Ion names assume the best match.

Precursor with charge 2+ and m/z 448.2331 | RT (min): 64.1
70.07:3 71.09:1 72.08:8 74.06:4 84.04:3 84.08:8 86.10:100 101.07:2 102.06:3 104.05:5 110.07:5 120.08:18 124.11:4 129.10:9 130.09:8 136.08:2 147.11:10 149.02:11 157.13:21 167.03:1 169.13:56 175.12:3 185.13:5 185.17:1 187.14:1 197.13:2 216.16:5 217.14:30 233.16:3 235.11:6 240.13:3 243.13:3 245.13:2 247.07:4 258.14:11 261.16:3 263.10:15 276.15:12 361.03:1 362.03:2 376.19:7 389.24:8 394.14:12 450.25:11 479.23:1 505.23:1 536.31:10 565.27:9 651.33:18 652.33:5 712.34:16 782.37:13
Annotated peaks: 147.11: y1 +K | 276.15: y2 +E | 389.24: y3 +L | 536.31: y4 +F | 651.33: y5 +D | 782.37: y6 +M | 245.13: b2 +LM | 129.10: y1-H2O | 130.09: y1-NH3 | 258.14: y2-H2O | 217.14: a2 | 233.16: int(FL-CO) | 235.11: int(DF-CO) | 243.13: int(LE) | 247.07: int(MD) | 261.16: int(FL) | 263.10: int(DF) | 376.19: int(DFL) | 394.14: int(MDF) | 505.23: int(DFLE) | 84.04: immonium E-H2O | 84.08: immonium K-NH3 | 86.10: immonium L/I | 102.06: immonium E | 104.05: immonium M | 120.08: immonium F
Peptide: LMDFLEK (99%)
Modifications: none | Formula: C41H66N8O12S | Precursor error: -0.5 ppm | Intensity explained: 63% | Cleavages seen: 6 of 6 | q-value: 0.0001 | Protein: CRISPR-associated endonuclease Cas9 (cas9, Q8DTE3) | Location: 563-569 | Taxon: Streptococcus mutans | Precursor neutral mass: 894.452 Da | Residues whose order the peaks leave open: none

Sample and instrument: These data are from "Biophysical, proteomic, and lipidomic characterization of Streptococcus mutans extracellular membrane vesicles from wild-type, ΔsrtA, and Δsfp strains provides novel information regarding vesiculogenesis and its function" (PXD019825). The origin of the sample is Streptococcus mutans serotype C. Sample conditions: material: cytoplasmic membrane; medium: Terleckyj defined medium; genotype: srtA deletion. Proteins were cut into peptides with trypsin. Spectra were acquired on Q Exactive HF.